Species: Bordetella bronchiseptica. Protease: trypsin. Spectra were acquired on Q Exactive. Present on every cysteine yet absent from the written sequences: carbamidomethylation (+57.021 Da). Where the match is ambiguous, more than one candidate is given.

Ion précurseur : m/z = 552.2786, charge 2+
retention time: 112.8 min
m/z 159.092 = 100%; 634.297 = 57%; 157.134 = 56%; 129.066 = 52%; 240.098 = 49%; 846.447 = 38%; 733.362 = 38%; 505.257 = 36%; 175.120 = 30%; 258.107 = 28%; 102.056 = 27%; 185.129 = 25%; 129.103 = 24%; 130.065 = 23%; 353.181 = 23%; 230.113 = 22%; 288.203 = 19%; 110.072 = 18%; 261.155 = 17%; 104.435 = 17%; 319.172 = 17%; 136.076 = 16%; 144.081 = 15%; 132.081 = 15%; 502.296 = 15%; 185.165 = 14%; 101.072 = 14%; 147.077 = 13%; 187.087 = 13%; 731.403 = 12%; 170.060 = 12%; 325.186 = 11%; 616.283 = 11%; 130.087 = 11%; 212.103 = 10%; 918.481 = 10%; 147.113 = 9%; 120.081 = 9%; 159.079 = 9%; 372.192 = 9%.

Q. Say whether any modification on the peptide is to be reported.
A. No modification to report.

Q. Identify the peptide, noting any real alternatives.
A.
1) EQLVEWGSR | 99%

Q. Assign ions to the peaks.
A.
mz,ion
159.092,immonium W
634.297,y5
240.098,b2-H2O
846.447,y7
733.362,y6
505.257,y4
175.120,y1
258.107,b2
102.056,a1
353.181,b3-H2O
230.113,a2
319.172,y3
101.072,immonium Q
616.283,y5-H2O

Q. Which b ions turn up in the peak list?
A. b2.

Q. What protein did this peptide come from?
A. Signal recognition particle receptor FtsY (ftsY, A0ABR4RGF7), residues 246 to 254.